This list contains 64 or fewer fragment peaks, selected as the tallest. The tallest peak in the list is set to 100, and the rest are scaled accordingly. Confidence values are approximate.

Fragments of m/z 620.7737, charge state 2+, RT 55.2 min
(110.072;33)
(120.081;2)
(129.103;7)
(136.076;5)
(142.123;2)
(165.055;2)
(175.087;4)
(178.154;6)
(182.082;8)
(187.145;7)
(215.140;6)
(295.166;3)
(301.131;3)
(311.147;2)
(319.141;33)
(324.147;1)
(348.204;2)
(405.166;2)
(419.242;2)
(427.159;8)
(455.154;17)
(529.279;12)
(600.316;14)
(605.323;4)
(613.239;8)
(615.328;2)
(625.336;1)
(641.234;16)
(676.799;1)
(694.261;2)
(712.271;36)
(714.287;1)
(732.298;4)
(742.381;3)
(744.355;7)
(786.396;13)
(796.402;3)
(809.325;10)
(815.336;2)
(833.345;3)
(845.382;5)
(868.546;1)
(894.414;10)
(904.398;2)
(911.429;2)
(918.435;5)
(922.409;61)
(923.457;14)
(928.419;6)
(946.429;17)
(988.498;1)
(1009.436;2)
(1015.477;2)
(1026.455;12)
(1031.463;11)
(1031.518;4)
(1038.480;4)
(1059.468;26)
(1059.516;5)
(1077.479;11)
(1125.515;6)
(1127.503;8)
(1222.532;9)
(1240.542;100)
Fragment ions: 110.072 is imm(H), 136.076 is imm(Y), 182.082 is y1, 301.131 is y2-H2O, 319.141 is y2, 324.147 is internal-HW, 348.204 is internal-PIH, 405.166 is b7^2, 419.242 is internal-APIH, 427.159 is a4, 455.154 is b4, 529.279 is y4, 600.316 is y5, 613.239 is a5, 641.234 is b5, 694.261 is b6-H2O, 712.271 is b6, 786.396 is y6, 809.325 is b7, 894.414 is a8, 904.398 is b8-H2O, 922.409 is b8, 923.457 is y7, 1038.480 is y8, 1059.468 is b9, 1125.515 is y9, 1240.542 is precursor
Proposed sequence: DSDHWAPIHY, high, 99%
Mods: none
Calculated mass: 1239.5309 Da
Precursor error: +1.6 ppm
Share of listed intensity explained: 72%
Cleavages seen: 9 of 9
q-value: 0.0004
Protein's organism: Homo sapiens
Measured neutral mass: 1239.533 Da

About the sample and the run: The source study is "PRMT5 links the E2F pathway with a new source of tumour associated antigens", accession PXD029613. Source organism: Homo sapiens. Sample details: strain: HCT116; material: colon cancer cells. These are peptides measured without any protease digest. The peptides were measured on Orbitrap Fusion Lumos.